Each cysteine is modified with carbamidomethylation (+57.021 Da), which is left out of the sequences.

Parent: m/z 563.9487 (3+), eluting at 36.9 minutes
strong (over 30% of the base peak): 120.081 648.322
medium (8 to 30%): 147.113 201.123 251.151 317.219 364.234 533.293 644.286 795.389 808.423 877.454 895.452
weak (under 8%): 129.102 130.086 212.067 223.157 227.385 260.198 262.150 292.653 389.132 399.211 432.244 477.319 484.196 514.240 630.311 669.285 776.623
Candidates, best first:
#1 IIHLTDDSFDTDGLK: favoured
Explained peaks:
147.113  y1
260.198  y2
317.219  y3
432.244  y4
533.293  y5
648.322  y6
795.389  y7
364.234  b3
477.319  b4
808.423  b7
895.452  b8
129.102  y1-H2O
130.086  y1-NH3
630.311  y6-H2O
223.157  int. IH-CO
251.151  int. IH
389.132  int. DTDG
120.081  imm. F

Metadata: Organisms in this study: Escherichia coli and Saccharomyces cerevisiae. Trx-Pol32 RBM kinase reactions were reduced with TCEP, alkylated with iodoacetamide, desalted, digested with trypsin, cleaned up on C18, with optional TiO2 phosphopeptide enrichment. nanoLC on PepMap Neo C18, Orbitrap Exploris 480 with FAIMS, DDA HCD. The sample: material: recombinant Trx-Pol32 RBM (aa 248-264) fusion protein expressed in E. coli; treatment: in vitro kinase reaction with TAP-tagged Cdc5. The proteins were cleaved with trypsin. Mass spectrometer Orbitrap Exploris 480, fragmentation HCD.